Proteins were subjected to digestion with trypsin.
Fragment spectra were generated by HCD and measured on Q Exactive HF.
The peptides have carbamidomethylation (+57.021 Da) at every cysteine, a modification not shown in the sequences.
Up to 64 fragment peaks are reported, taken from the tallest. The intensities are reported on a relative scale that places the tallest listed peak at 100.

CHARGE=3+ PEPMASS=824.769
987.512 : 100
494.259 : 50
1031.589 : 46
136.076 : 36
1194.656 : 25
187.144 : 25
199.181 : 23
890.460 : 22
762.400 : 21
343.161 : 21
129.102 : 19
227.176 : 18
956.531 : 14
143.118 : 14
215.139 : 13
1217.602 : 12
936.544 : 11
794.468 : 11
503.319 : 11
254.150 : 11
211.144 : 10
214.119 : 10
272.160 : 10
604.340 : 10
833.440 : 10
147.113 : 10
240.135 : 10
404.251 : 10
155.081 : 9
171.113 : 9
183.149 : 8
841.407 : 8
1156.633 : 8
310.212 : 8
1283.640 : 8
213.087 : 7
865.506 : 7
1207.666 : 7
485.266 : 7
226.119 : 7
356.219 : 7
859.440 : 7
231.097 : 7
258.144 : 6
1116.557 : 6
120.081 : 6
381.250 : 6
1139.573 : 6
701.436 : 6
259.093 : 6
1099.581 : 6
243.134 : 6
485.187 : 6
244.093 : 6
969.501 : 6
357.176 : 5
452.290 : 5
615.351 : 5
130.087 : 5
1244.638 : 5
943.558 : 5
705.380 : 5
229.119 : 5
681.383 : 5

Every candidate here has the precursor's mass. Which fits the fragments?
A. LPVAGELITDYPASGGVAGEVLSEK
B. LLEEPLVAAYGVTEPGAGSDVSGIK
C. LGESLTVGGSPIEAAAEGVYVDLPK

B fits best. Count of matched b and y ions: 4 for A, 18 for B and 2 for C.

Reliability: confident
Annotated peaks:
147.11 y1
404.25 y4
503.32 y5
705.38 y7
762.40 y8
833.44 y9
890.46 y10
987.51 y11
494.26 y11²⁺
1116.56 y12
1217.60 y13
227.18 b2
356.22 b3
485.27 b4
794.47 b7
865.51 b8
936.54 b9
1156.63 b11
129.10 y1-H2O
130.09 y1-NH3
969.50 y11-H2O
199.18 a2
143.12 int VA-CO
155.08 int PG
171.11 int VA
183.15 int PL-CO
211.14 int PL
213.09 int TE-H2O
215.14 int LE-CO
226.12 int PGA
231.10 int TE
240.14 int GVT-H2O
243.13 int LE
258.14 int GVT
259.09 int EE
310.21 int PLV
381.25 int PLVA
452.29 int PLVAA
615.35 int PLVAAY
136.08 immonium Y